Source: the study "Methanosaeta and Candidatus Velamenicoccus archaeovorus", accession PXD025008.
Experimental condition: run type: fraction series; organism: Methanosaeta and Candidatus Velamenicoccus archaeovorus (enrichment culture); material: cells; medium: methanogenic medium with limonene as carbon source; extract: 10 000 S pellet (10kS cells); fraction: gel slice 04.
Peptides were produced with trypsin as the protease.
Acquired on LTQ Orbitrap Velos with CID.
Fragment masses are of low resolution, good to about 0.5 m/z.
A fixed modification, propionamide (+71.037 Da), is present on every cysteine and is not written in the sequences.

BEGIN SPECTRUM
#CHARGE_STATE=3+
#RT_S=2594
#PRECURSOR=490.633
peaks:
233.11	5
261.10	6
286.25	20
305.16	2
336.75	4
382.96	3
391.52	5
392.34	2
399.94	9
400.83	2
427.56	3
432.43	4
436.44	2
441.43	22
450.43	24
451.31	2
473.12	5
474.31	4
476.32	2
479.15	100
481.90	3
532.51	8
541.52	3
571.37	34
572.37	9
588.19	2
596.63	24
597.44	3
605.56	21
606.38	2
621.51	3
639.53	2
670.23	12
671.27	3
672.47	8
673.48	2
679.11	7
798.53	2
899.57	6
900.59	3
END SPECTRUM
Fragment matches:
mz,ion
571.37,y5
286.25,y5^2+
672.47,y6 +T
336.75,y6^2+
436.44,y8^2+ +AQ
541.52,y10^2+ +PL
605.56,y11^2+ +K
679.11,y12^2+ +F
261.10,b2 +LF
798.53,b7
399.94,b7^2+
899.57,b8 +T
450.43,b8^2+
532.51,y10-H2O^2+
596.63,y11-H2O^2+
441.43,b8-H2O^2+
233.11,a2
572.37,y5 iso1
673.48,y6 iso1
900.59,b8 iso1
Candidate sequences:
1. LFKPLAQTPSVLR [confident]
Chemical formula: C69H116N18O17; Theoretical neutral mass: 1468.8766 Da; Share of listed intensity explained: 58%; Bond coverage: 6 of 12; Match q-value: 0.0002; Neutral mass: 1468.877 Da; Order not shown by the fragments: P4-L5, A6-Q7, P9-R13